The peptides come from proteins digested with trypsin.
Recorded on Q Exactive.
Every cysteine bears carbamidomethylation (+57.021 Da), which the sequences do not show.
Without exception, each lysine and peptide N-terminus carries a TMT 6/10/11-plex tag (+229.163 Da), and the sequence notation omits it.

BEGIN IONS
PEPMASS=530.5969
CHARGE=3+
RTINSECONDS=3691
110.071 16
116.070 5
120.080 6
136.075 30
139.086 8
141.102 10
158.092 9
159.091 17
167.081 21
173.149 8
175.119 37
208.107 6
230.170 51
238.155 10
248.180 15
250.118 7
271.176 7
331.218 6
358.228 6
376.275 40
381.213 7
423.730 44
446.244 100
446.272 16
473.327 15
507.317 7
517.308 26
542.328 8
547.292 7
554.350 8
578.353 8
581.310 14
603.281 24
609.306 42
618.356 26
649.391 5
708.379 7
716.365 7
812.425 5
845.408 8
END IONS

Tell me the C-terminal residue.
Arginine (R)

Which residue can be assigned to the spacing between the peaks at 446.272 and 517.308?
The residue matching the gap of 71.036 is alanine (A), residue mass 71.037.

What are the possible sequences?
TDYVS[Phospho]PTASALR [almost certain]

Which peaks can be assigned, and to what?
136.075 [Imm-Y], 158.092 [y1-NH3], 175.119 [y1], 230.170 [intact tag], 271.176 [y2-NH3], 331.218 [b1], 446.244 [b2], 446.272 [y4], 517.308 [y5], 581.310 [a3], 609.306 [b3], 618.356 [y6], 708.379 [b4]

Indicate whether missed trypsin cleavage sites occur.
There are none.

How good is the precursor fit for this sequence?
Using the theoretical m/z of 530.5973, one obtains an error of -0.8 ppm.

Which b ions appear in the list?
b1, b2, b3 and b4.